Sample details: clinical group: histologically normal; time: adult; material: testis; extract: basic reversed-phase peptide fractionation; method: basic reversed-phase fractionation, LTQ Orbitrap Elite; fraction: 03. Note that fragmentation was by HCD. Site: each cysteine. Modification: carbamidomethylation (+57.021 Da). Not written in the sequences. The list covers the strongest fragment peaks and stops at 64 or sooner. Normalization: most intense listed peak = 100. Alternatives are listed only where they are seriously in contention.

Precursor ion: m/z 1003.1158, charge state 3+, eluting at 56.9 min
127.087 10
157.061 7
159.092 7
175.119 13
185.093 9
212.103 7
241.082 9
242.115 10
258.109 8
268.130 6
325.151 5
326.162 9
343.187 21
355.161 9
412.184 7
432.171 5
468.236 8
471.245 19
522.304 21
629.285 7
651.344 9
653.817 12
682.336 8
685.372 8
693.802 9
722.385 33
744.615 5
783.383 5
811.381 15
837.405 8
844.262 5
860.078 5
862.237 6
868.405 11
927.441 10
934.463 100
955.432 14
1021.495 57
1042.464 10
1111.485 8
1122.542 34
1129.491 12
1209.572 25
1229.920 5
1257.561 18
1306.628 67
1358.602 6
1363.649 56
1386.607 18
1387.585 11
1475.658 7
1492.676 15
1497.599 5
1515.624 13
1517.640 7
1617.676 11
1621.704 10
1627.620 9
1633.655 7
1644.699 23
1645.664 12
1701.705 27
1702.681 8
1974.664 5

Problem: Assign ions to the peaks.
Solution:
* 175.12 = y1 +R
* 522.30 = y4 +SLF
* 651.34 = y5 +E
* 722.39 = y6 +A
* 837.41 = y7 +D
* 934.46 = y8 +P
* 1021.50 = y9 +S
* 1122.54 = y10 +T
* 1209.57 = y11 +S
* 1306.63 = y12 +P
* 653.82 = y12(2+)
* 1363.65 = y13 +G
* 1492.68 = y14 +E
* 343.19 = b2 +WR
* 471.25 = b3 +Q
* 682.34 = b5 +PN
* 811.38 = b6 +E
* 868.41 = b7 +G
* 955.43 = b8 +S
* 1042.46 = b9 +S
* 1129.49 = b10 +S
* 1257.56 = b11 +Q
* 629.29 = b11(2+)
* 1386.61 = b12 +E
* 693.80 = b12(2+)
* 1515.62 = b13 +E
* 1644.70 = b14 +E
* 1701.71 = b15 +G
* 1475.66 = y14-17
* 326.16 = b2-17
* 1111.49 = b10-18
* 783.38 = a6
* 927.44 = a8
* 1358.60 = a12
* 185.09 = int(PS)
* 212.10 = int(PN)
* 242.12 = int(GPS)
* 258.11 = int(QE)
* 432.17 = int(SSQE)
* 159.09 = imm W

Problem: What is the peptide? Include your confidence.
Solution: WRQPNEGSSSQEEEGPSTSPDAESLFR [high]

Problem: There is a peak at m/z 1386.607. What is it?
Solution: m/z 1386.607 is assigned as b12, that is, the first 12 residues (WRQPNEGSSSQE), charge 1+.

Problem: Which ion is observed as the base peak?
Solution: The identity of the m/z 934.463 peak is y8: the last 8 residues (PDAESLFR), charge 1+.

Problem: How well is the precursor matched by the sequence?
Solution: Calculated m/z: 1003.1149; error: +0.9 ppm.